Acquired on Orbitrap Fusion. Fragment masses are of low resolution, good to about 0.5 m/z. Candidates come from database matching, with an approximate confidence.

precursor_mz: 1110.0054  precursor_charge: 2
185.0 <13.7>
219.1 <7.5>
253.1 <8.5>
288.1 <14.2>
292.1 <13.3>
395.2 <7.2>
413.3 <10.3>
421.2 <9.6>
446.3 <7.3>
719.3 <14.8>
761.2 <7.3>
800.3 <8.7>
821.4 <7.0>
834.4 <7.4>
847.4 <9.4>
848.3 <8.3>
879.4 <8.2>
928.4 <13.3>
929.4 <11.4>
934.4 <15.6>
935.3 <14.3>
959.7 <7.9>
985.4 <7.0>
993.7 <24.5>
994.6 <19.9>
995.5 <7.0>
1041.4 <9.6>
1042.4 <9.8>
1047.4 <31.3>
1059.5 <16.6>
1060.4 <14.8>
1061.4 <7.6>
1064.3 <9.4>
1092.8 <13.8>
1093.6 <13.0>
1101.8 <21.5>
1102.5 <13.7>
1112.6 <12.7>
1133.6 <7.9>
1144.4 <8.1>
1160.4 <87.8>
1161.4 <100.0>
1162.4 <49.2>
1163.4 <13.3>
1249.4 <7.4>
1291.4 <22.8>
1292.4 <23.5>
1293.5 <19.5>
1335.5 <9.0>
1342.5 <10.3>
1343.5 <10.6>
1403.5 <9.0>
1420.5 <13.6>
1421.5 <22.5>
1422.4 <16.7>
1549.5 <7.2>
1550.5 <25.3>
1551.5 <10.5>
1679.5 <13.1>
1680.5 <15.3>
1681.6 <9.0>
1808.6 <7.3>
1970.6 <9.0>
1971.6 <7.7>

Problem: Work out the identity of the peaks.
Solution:
mz,ion
185.0,y1+
446.3,y3+
719.3,y6+
847.4,y8+
934.4,y9+
1160.4,y11+
1291.4,y12+
1420.5,y13+
1549.5,y14+
985.4,y17++
413.3,b3+
928.4,b7+
1059.5,b8+
1403.5,y13-NH3+
395.2,b3-H2O+
1041.4,b8-H2O+
1042.4,b8-NH3+
1101.8,p-NH3++

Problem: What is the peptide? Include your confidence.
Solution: K[Label:13C(6)15N(2)]IYQEEEMPESGAGSEFNR[Label:13C(6)15N(4)] [99%]

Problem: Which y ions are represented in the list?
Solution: y1, y3, y6, y8, y9, y11, y12, y13, y14 and y17.

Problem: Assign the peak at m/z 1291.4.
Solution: m/z 1291.4 is due to y12+, that is, the last 12 residues (MPESGAGSEFNR), charge 1+.

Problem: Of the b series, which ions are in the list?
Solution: b3, b7 and b8.

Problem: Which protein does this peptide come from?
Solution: General transcription factor IIF subunit 1 (GTF2F1, P35269), residues 55 to 73.